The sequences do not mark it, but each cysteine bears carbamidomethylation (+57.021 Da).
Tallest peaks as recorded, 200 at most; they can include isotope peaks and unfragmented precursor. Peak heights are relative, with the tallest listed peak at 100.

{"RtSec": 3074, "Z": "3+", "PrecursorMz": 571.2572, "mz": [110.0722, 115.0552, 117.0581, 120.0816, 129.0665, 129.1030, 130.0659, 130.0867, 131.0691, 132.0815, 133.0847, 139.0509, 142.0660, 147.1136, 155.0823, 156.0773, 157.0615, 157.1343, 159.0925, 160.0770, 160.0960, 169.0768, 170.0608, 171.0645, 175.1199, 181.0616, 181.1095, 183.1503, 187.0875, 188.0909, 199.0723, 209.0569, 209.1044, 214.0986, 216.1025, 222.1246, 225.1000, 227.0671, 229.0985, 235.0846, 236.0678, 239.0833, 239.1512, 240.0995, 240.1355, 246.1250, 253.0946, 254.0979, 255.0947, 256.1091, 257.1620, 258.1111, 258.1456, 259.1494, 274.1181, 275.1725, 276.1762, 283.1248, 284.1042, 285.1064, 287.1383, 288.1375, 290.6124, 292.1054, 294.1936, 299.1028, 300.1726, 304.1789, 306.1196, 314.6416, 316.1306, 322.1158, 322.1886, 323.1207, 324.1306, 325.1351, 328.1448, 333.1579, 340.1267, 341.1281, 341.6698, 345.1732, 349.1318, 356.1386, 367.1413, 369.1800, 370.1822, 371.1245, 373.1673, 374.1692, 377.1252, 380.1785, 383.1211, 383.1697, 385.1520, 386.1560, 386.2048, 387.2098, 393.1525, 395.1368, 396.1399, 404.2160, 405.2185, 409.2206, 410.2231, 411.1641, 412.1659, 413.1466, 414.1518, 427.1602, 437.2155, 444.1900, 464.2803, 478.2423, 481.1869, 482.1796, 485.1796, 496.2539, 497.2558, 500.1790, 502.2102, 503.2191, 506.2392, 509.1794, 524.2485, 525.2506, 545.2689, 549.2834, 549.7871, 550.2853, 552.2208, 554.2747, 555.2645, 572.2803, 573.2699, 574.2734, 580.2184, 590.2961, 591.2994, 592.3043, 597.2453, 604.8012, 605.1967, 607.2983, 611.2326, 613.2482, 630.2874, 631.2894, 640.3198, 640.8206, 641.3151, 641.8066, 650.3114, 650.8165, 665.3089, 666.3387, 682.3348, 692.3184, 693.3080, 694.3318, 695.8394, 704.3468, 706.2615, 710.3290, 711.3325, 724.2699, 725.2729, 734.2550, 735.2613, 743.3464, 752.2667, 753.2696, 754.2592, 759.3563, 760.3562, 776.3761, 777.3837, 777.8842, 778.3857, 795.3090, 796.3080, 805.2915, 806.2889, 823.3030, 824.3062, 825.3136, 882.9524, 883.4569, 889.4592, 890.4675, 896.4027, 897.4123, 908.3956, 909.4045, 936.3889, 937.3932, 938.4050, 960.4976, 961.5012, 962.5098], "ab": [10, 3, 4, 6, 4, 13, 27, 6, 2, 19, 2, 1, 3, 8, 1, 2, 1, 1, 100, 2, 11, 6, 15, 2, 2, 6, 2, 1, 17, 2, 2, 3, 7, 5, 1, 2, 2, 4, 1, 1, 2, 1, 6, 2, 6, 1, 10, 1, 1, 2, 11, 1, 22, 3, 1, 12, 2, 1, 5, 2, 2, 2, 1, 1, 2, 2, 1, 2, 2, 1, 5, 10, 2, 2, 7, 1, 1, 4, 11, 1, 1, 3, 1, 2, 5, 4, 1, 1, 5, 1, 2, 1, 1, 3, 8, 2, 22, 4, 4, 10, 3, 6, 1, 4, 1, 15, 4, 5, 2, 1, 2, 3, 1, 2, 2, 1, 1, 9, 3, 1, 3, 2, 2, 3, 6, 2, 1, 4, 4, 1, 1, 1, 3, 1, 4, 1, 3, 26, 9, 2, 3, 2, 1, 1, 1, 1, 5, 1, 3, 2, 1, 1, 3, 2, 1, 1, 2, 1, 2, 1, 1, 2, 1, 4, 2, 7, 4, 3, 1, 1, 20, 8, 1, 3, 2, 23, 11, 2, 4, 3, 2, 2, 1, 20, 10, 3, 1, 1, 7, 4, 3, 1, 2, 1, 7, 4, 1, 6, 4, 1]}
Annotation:
immonium W	159.09
y4	590.30
y5	776.38
y3-H2O	386.20
y2-NH3	258.15
b7	823.30
b6	752.27
int SDHA	411.16
y1-H2O	129.10
y2	275.17
y5 M+1	777.38
int SDH	340.13
immonium W M+1	160.10
y2-H2O	257.16
int SDH-H2O	322.12
b3-H2O	395.14
immonium H	110.07
b7 M+1	824.31
int DH	253.09
y4 M+1	591.30
b6 M+1	753.27
a3	385.15
y1	147.11
int HA	209.10
int DHA	324.13
b8	936.39
a6	724.27
y6	889.46
y3	404.22
y1-NH3	130.09
y7	960.50
b3	413.15
int WE	316.13
int WW	373.17
y7 M+1	961.50
y3-H2O M+1	387.21
b2	227.07
b8 M+1	937.39
y5 M+2	778.39
y8^2+	549.28
int SDHA M+1	412.17
y4-NH3	573.27
y8^2+ M+1	549.79
y6 M+1	890.47
a6 M+1	725.27
int WWE	502.21
a7	795.31
int WW-CO	345.17
y5-NH3	759.36
int WEQ	444.19
y10^2+	650.31
b6-H2O	734.26
b2-H2O	209.06
b3-H2O M+1	396.14
y2-NH3 M+1	259.15
b7 M+2	825.31
int DH-CO	225.10
y4-NH3^2+	287.14
b7-H2O	805.29
y10^2+ M+1	650.82
a2	199.07
int DHAI	437.22
a8	908.40
y2 M+1	276.18
int EQ-H2O	240.10
y5-NH3 M+1	760.36
int HAI	322.19
b3 M+1	414.15
int WE-CO	288.14
a3 M+1	386.16
a7 M+1	796.31
int SDH-H2O M+1	323.12
y4 M+2	592.30
int HA-CO	181.11
int WS-H2O	256.11
int WS	274.12
int EQ	258.11
b7-H2O M+1	806.29
int SDH M+1	341.13
y3 M+1	405.22
int DHA M+1	325.14
int WW M+1	374.17
int WS-CO	246.13
y8^2+ M+2	550.29
b8 M+2	938.41
y4-NH3 M+1	574.27
int DH M+1	254.10
y11^2+	743.35
a8 M+1	909.40
int IW	300.17
b6-H2O M+1	735.26
y5-NH3^2+	380.18
y7 M+2	962.51
b4	500.18
Best match: [Gln->pyro-Glu]-QDWSDHAIWWEQK (99%)
PTMs: cyclisation to pyroglutamate on the N-terminus; Chemical formula: C80H102N20O23; Monoisotopic mass: 1710.7427 Da; Precursor mass error: +4.1 ppm; Cleavages seen: 11 of 12; Source protein: Fermitin family homolog 3 (FERMT3, Q86UX7); Species: Homo sapiens; Order not fixed by the main ion series: Q1-D2

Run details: Taxon: Homo sapiens. The proteins had been digested by trypsin. MS/MS fragmentation: HCD.